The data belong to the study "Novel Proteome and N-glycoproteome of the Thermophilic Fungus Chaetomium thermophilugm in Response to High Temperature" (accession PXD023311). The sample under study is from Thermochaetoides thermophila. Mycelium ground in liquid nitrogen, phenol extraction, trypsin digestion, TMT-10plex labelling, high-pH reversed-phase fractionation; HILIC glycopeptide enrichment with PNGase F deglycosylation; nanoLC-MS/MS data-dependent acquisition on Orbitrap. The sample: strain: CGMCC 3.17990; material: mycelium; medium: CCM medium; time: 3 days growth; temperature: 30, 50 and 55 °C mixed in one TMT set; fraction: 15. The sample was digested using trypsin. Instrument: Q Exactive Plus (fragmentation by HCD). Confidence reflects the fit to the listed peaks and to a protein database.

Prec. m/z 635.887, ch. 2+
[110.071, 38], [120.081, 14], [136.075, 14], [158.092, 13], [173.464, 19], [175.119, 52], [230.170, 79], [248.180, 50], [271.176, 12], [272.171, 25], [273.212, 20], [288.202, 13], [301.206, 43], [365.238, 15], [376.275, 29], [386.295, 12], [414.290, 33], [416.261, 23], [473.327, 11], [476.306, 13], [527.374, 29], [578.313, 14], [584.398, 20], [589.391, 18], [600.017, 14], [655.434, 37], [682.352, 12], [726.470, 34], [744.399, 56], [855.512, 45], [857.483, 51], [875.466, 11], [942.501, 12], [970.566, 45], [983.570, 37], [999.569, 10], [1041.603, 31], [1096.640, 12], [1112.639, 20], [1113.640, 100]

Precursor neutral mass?
The calculation (m/z − 1.00728) × 2 returns 1269.759 Da.

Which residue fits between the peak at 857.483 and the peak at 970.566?
For a gap of 113.083, the match is leucine or isoleucine (L/I), with residue mass 113.084.

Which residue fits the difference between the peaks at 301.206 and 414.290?
Here the gap is 113.084, a match for leucine or isoleucine (L/I) with its residue mass of 113.084.

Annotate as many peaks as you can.
y1 = 175.119, y2 = 288.202, y3 = 416.261, y7 = 744.399, y8 = 857.483, y9 = 970.566, b1 = 301.206, b2 = 414.290, b3 = 527.374, b4 = 584.398, b5 = 655.434, b6 = 726.470, b7 = 855.512, b8 = 983.570, y1-NH3 = 158.092, y2-NH3 = 271.176, a1 = 273.212, a2 = 386.295, intact tag = 230.170

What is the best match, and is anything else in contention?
{"[TMT6plex]-ALLGAAEQIR": 0.99}